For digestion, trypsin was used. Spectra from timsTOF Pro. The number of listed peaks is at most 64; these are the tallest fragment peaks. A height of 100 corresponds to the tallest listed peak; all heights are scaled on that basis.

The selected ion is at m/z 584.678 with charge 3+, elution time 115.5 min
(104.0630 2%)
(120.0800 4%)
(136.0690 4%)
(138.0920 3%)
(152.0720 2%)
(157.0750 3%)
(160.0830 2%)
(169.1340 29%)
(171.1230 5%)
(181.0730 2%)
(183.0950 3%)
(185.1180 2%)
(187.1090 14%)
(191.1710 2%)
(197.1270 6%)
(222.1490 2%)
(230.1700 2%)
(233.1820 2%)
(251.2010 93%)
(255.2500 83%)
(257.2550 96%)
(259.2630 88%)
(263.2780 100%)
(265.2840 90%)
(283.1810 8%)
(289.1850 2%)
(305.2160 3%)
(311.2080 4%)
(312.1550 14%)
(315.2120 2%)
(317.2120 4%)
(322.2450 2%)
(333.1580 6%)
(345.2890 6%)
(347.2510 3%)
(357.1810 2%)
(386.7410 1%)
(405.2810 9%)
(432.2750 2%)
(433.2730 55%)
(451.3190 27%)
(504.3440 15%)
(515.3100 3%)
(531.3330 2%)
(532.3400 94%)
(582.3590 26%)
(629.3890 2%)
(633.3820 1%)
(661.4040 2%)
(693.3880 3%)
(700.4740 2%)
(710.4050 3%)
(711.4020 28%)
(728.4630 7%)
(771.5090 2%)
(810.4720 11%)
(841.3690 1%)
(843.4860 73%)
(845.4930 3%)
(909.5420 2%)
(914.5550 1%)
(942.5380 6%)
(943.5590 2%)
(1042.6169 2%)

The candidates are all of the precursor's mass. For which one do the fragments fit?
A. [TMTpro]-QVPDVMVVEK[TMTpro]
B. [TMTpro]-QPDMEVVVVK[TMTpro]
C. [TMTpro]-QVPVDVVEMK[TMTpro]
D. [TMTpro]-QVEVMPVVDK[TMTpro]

[TMTpro]-QVPVDVVEMK[TMTpro], labeled C.

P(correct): 99%
Matched peaks: 305.2160 whole tag | 312.1550 int PVD | 405.2810 a1+ | 433.2730 b1+ | 451.3190 y1+ | 504.3440 a2+ | 515.3100 b2-NH3+ | 532.3400 b2+ | 582.3590 y2+ | 629.3890 b3+ | 693.3880 y3-H2O+ | 711.4020 y3+ | 728.4630 b4+ | 810.4720 y4+ | 843.4860 b5+ | 909.5420 y5+